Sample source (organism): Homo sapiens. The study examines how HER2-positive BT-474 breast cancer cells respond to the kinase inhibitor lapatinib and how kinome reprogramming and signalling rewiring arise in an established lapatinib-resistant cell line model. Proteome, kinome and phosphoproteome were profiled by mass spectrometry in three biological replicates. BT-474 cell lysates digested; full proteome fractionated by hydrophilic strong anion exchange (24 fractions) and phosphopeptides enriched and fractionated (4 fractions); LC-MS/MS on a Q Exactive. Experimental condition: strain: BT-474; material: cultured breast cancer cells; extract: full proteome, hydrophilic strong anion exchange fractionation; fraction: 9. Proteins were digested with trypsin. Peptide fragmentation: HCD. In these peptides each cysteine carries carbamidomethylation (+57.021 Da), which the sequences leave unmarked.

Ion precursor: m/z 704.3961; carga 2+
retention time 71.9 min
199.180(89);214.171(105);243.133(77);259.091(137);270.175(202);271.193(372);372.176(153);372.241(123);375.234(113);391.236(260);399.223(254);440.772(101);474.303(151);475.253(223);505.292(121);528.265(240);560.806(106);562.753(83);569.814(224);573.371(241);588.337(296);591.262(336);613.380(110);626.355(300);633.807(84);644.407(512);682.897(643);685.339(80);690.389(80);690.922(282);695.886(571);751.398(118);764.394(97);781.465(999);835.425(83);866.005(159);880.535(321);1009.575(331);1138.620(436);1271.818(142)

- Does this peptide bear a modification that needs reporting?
  Yes - carbamylation on the N-terminus.

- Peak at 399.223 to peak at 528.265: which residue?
  A gap of 129.042 fits glutamate (E), residue mass 129.043.

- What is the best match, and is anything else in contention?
  (carb)-LIEEVHAVVTVR (confident, 99%)

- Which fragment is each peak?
  243.13 -> internal IE, 259.09 -> internal EE, 372.18 -> internal IEE, 375.23 -> y3, 391.24 -> y7²⁺, 399.22 -> b3, 440.77 -> y8²⁺, 474.30 -> y4, 505.29 -> y9²⁺, 528.27 -> b4, 560.81 -> y10-H2O²⁺, 569.81 -> y10²⁺, 573.37 -> y5, 626.36 -> y11²⁺, 644.41 -> y6, 695.89 -> prec-NH3²⁺, 764.39 -> b6, 781.47 -> y7, 835.43 -> b7, 880.54 -> y8, 1009.58 -> y9, 1138.62 -> y10

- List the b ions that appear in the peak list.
  b3, b4, b6 and b7.